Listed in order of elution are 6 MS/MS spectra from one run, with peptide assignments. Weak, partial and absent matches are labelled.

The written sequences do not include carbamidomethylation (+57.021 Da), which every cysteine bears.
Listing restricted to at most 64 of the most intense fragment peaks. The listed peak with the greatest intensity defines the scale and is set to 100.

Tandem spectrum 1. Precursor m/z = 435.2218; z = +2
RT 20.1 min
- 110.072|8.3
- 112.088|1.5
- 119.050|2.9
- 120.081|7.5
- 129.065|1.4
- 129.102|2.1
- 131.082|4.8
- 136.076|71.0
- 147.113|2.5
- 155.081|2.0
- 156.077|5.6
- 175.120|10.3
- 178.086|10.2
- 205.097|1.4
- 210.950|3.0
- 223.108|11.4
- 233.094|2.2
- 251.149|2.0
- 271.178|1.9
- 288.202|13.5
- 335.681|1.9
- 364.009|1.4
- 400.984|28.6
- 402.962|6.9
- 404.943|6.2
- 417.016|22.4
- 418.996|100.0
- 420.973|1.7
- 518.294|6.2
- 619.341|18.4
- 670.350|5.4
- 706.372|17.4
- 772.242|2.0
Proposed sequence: YSTTELR
Posterior probability: 0.90
Bonds covered: 5 of 6; Observed mass: 868.429 Da; Order not shown by the fragments: T4-E5
Fragment ions: 175.120 y1, 288.202 y2, 518.294 y4, 619.341 y5, 706.372 y6, 271.178 y2-NH3, 233.094 b2-H2O, 223.108 a2, 112.088 immonium R-NH3, 136.076 immonium Y

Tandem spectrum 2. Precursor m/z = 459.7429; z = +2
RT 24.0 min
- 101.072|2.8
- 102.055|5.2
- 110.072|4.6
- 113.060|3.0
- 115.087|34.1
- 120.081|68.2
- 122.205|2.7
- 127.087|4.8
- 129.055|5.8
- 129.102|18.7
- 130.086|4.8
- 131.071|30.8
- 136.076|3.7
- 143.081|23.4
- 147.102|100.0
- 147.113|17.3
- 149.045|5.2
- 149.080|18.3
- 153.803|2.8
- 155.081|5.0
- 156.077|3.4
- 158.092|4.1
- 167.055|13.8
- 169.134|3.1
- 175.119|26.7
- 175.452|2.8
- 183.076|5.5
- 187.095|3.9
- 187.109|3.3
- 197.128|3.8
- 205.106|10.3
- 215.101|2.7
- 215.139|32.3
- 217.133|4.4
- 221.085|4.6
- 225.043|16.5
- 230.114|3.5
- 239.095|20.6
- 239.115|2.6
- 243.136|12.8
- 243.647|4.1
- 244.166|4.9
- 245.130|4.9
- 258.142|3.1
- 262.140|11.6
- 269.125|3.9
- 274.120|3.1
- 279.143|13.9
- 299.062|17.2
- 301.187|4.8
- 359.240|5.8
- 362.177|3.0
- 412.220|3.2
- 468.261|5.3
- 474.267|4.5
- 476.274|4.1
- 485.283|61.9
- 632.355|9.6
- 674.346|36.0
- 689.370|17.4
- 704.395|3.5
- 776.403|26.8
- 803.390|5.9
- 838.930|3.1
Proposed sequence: no peptide assigned
Observed mass: 917.471 Da

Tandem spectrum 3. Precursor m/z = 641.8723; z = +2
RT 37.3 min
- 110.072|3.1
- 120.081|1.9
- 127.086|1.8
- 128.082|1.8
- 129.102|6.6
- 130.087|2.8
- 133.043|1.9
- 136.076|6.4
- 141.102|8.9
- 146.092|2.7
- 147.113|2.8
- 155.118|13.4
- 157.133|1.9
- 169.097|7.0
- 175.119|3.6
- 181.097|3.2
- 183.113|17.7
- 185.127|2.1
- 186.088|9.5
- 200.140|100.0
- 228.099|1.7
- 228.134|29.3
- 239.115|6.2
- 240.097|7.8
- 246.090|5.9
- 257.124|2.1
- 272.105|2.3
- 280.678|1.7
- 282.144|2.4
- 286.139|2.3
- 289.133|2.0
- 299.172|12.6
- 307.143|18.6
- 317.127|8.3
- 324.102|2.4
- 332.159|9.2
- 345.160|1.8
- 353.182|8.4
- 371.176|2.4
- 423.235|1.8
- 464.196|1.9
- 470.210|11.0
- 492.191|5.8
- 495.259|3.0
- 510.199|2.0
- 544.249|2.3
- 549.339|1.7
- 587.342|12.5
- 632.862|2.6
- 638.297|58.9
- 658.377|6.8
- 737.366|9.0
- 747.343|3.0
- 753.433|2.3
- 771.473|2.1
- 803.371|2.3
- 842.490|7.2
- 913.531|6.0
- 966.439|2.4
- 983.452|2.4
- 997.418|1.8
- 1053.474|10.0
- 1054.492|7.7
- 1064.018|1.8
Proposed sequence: QQLAAIAPTLEK
Posterior probability: 0.90
Bonds covered: 7 of 11; Observed mass: 1281.730 Da; Order not shown by the fragments: P8-E11
Fragment ions: 147.113 y1, 587.342 y5, 658.377 y6, 771.473 y7, 842.490 y8, 913.531 y9, 257.124 b2, 129.102 y1-H2O, 130.087 y1-NH3, 239.115 b2-H2O, 240.097 b2-NH3, 353.182 b3-NH3, 423.235 b4-H2O, 495.259 b5-NH3, 632.862 precursor-H2O(2+)

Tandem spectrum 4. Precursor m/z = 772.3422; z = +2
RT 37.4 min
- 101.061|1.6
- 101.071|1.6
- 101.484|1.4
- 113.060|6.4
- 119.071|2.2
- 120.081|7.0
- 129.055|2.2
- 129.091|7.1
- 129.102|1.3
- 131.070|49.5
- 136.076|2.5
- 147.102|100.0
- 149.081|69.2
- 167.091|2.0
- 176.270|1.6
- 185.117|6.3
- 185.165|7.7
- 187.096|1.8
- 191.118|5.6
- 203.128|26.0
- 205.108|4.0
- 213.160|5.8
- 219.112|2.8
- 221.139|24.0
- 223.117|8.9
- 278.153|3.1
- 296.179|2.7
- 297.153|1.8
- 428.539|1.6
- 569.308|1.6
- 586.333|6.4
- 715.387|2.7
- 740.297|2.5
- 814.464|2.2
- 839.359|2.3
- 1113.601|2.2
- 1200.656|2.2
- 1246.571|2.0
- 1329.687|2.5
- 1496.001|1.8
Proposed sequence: AFTEQQVSDEMMK
Posterior probability: 0.60
Observed mass: 1542.670 Da
Fragment ions: 278.153 y2, 740.297 y6, 839.359 y7, 219.112 b2, 129.102 y1-H2O, 191.118 a2, 101.071 immonium Q, 120.081 immonium F

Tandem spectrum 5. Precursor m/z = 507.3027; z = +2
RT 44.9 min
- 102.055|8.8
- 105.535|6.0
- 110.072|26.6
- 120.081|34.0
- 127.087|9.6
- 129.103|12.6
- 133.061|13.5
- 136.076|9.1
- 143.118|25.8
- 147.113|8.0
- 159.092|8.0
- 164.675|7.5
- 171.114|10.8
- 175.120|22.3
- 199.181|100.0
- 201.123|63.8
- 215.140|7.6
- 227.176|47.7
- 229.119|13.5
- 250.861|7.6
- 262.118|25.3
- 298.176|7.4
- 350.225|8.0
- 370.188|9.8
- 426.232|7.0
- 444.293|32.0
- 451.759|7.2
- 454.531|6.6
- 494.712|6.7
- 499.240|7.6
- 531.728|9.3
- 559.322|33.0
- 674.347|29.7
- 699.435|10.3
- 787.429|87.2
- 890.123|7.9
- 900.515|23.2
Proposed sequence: ILLDDVGLR
Posterior probability: 0.98
Bonds covered: 6 of 8; Observed mass: 1012.591 Da; Order not shown by the fragments: V6-L8
Fragment ions: 175.120 y1, 444.293 y4, 559.322 y5, 674.347 y6, 787.429 y7, 900.515 y8, 227.176 b2, 199.181 a2, 143.118 int GL-CO, 171.114 int GL, 201.123 int LD-CO, 229.119 int LD

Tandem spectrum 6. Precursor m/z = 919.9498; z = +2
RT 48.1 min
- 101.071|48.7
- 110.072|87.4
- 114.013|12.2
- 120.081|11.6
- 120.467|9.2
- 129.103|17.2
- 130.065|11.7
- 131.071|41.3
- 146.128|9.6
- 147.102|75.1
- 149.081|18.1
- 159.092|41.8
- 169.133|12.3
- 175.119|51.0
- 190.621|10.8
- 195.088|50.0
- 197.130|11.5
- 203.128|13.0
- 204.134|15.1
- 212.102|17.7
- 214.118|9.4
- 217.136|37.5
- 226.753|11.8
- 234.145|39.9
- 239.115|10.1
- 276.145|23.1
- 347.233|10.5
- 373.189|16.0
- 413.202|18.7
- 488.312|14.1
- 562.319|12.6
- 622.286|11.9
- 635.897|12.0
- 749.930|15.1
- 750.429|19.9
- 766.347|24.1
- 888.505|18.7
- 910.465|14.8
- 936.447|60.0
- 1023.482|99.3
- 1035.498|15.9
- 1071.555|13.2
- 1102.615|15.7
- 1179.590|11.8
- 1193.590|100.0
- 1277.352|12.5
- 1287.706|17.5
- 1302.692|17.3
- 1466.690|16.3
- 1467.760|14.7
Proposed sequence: MLQCLGLSGLGSGGGFER
Posterior probability: 0.90
Bonds covered: 7 of 17; Observed mass: 1837.885 Da; Order not shown by the fragments: M1-Q3, C4-L5, G6-L7, G9-L10, G11-S12, G13-E17
Fragment ions: 175.119 y1, 622.286 y6, 766.347 y8, 936.447 y10, 1023.482 y11, 1193.590 y13, 1466.690 y15, 373.189 b3, 217.136 a2, 101.071 immonium Q, 120.081 immonium F

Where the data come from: Organism of origin: Oryza sativa. Experimental condition: material: etiolated seedlings; treatment: ethylene; dose: 10 μL/L; time: 8 h ethylene, 2-day-old seedlings; extract: GFP-Trap immunoprecipitation. Proteins were cut into peptides with trypsin. The spectra were recorded on Q Exactive.